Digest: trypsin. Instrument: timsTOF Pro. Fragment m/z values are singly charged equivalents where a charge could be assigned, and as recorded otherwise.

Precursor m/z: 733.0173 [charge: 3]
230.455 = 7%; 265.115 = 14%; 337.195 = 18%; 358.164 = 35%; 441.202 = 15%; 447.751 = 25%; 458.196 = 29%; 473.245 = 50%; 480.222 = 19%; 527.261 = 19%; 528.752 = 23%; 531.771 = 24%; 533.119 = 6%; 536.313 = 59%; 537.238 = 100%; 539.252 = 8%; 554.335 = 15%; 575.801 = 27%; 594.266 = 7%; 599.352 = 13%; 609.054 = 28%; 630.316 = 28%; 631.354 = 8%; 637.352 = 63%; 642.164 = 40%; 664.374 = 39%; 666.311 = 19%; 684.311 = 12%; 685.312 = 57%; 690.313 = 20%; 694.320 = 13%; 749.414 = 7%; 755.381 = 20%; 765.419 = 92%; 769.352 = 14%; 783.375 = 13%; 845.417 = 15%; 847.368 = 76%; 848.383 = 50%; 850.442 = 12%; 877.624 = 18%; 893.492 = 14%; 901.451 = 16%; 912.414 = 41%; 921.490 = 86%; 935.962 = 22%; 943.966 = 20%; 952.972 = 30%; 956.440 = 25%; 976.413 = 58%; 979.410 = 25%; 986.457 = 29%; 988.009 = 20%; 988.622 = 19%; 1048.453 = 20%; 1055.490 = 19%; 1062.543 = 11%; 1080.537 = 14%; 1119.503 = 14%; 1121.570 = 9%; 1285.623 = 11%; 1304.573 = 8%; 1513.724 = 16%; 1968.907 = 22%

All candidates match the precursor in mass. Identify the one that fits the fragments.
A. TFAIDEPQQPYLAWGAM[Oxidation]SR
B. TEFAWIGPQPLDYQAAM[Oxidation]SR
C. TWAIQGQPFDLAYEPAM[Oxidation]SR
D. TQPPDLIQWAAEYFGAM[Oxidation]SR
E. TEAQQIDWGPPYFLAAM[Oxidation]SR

TQPPDLIQWAAEYFGAM[Oxidation]SR, listed as D. Looking at matched b and y ions, we get 2 for A, 1 for B, 2 for C, 10 for D and 1 for E.

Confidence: confident, 99%
Ion assignments:
m/z 473.245: y5-CH4SO
m/z 480.222: y4
m/z 537.238: y5
m/z 539.252: b5
m/z 666.311: y6-H2O
m/z 684.311: y6
m/z 765.419: b7
m/z 783.375: y7-CH4SO
m/z 847.368: y7
m/z 912.414: y8-CH4SO
m/z 935.962: y16++
m/z 976.413: y8
m/z 1062.543: b9-NH3
m/z 1304.573: y11
m/z 1513.724: b13